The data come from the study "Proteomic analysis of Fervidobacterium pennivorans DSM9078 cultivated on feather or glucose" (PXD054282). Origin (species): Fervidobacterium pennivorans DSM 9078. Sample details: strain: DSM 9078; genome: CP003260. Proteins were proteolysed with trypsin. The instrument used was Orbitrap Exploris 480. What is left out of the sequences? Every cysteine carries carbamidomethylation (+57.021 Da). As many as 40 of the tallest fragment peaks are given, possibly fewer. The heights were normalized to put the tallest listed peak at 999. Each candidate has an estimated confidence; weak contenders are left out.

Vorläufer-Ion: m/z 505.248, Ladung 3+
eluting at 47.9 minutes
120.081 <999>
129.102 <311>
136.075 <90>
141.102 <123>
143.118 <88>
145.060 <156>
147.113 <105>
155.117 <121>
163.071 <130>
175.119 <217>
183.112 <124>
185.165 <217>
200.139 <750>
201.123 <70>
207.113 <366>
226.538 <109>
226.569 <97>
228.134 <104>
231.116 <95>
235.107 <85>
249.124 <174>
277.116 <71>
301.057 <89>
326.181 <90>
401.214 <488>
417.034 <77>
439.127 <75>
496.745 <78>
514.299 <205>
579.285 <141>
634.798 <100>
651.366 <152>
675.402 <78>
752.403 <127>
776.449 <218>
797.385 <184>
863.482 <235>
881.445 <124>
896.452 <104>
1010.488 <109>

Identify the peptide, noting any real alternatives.
#1 NIEFEETHLPER	firm, 99%

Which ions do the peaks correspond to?
120.081 Imm-F, 175.119 y1, 200.139 a2, 228.134 b2, 249.124 internal-EF-CO, 277.116 internal-EF, 326.181 y5++, 401.214 y3, 496.745 y8-H2O++, 514.299 y4, 579.285 y9++, 634.798 y10-H2O++, 752.403 y6, 881.445 y7, 1010.488 y8

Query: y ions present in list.
y1, y3, y4, y5, y6, y7, y8 and y9.